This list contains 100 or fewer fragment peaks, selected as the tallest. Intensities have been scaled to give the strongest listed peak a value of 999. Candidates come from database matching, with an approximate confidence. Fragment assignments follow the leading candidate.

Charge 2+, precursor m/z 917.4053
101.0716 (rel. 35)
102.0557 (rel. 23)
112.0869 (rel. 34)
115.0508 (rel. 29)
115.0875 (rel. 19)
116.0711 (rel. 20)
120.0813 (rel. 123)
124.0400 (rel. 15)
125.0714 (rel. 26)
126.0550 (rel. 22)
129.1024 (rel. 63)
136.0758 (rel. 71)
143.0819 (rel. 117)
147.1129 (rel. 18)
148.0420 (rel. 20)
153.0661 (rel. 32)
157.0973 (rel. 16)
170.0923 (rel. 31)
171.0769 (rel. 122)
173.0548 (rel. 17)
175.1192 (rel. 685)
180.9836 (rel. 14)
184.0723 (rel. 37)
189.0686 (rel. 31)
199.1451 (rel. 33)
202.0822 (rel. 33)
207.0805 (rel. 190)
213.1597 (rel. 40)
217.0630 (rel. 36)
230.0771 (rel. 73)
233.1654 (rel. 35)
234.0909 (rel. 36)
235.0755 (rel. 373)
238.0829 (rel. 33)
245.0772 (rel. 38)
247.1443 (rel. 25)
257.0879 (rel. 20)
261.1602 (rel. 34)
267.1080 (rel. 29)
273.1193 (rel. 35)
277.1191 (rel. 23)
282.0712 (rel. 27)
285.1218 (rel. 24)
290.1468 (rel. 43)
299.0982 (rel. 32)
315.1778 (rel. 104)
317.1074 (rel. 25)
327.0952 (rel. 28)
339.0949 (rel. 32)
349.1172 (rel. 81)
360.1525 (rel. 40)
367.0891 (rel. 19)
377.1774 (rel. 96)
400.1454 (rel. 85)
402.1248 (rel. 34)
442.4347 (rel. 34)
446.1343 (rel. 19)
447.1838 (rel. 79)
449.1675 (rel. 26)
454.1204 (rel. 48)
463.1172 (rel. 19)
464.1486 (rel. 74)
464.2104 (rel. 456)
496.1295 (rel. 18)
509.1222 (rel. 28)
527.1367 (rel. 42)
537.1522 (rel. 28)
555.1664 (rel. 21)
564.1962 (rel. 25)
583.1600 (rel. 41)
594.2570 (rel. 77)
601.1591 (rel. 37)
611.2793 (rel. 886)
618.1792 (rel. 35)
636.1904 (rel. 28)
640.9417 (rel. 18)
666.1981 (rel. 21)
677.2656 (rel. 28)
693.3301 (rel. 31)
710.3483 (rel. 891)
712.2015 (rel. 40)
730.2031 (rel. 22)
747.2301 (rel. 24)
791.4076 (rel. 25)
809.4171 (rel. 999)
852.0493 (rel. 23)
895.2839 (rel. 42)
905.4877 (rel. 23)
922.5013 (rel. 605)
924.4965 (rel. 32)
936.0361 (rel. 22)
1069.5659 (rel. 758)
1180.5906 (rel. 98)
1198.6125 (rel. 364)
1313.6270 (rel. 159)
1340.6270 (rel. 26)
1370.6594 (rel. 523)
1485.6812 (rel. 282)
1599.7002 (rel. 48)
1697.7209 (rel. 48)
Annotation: 102.06 imm(E), 112.09 imm(R-NH3), 120.08 imm(F), 171.08 b2-CH4SO, 173.05 int. DG, 175.12 y1, 184.07 int. SN-H2O, 199.15 int. VV, 202.08 int. SN, 207.08 a2, 213.16 int. IV, 217.06 b2-H2O, 230.08 int. ND, 233.17 int. FI-CO, 235.08 b2, 245.08 int. DE, 247.14 int. VF, 261.16 int. FI, 273.12 y2-NH3, 277.12 int. EF, 285.12 b3-CH4SO, 290.15 y2, 299.10 int. SND-H2O, 317.11 int. SND, 349.12 b3, 360.15 y3-NH3, 377.18 y3, 400.15 b4-CH4SO, 402.12 int. NDGD, 446.13 b4-H2O, 447.18 y4-NH3, 449.17 int. GDEF, 464.15 b4, 464.21 y4, 594.26 y5-NH3, 611.28 y5, 618.18 b6-H2O, 636.19 b6, 693.33 y6-NH3, 710.35 y6, 747.23 b7-H2O, 791.41 y7-H2O, 809.42 y7, 895.28 b8-NH3, 922.50 y8, 1069.57 y9, 1180.59 y10-H2O, 1198.61 y10, 1313.63 y11, 1370.66 y12, 1485.68 y13
Candidate: M[Oxidation]SNDGDEFIVVFSSDR, very high, 99%
Modified residues: oxidation on M1
Elemental formula: C77H116N20O30S
Monoisotopic mass: 1832.7887 Da
Error: +4.0 ppm
Share of listed intensity explained: 85%
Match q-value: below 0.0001
Source protein: Selenium metabolism protein YedF (yedF, A0A0B7GUF4)
Measured neutral mass: 1832.796 Da
Residues whose order the peaks leave open: M1-S2

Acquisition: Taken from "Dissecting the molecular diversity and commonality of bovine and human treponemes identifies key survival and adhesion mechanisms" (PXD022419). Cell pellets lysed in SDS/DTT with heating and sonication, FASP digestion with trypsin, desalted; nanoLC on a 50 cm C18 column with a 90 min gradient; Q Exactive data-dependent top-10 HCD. Digestion was done with trypsin. Analysis was carried out on Q Exactive.